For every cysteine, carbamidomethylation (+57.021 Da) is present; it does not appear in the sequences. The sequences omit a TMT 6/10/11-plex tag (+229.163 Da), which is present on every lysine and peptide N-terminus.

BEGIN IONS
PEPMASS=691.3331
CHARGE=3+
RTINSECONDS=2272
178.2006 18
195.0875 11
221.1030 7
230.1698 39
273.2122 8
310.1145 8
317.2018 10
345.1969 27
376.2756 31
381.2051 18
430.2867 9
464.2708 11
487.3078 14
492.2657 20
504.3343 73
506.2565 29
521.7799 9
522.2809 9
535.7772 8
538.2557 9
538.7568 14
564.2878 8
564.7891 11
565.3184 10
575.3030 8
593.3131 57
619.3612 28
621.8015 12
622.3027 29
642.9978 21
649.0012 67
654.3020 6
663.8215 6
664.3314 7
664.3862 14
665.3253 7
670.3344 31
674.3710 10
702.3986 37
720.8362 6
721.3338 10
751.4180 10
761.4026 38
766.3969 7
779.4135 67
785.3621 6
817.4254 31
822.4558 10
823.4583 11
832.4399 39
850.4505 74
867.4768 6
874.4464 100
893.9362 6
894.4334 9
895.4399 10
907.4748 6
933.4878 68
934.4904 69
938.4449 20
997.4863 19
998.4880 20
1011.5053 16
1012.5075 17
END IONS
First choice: DFTVSAM(+15.99)HGDM(+15.99)DQK (0.99)
Modified residues: oxidation on M7 and oxidation on M11; Molecular formula: C81[13C]8H140N20[15N]2O30S2; Share of listed intensity explained: 73%; Bonds covered: 11 of 13; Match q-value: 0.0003; From protein: Eukaryotic initiation factor 4A-I (Eif4a1, P60843); Protein positions: 296-309; Species: Mus musculus; Residues the ladder does not order: V4-S5, G9-D10
Annotation: 195.0875: HG internal, 230.1698: tag ion, 310.1145: HGD internal, 317.2018: a1, 345.1969: b1, 376.2756: y1, 464.2708: a2, 487.3078: y2-17, 492.2657: b2, 504.3343: y2, 506.2565: y7-64^2, 538.2557: y7^2, 565.3184: a3, 575.3030: b3-18, 593.3131: b3, 619.3612: y3, 674.3710: b4-18, 702.3986: y4-64, 751.4180: a5, 761.4026: b5-18, 766.3969: y4, 779.4135: b5, 817.4254: y5-64, 822.4558: a6, 832.4399: b6-18, 850.4505: b6, 874.4464: y6-64, 933.4878: b7-64, 934.4904: b7-64 isotope, 938.4449: y6, 997.4863: b7, 998.4880: b7 isotope, 1011.5053: y7-64, 1012.5075: y7-64 isotope

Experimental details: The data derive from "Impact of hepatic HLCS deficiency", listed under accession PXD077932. In terms of species, the sample is from Mus musculus. Recorded for this sample: run type: fraction series; material: liver; genotype: Hlcs floxed; time: 24 h fasted; tmt mix: eGFP-injected control and iCre-injected Hlcs liver knockout; fraction: 16. The peptides come from proteins digested with trypsin. Spectra were acquired by HCD fragmentation; the instrument was Orbitrap Fusion Lumos.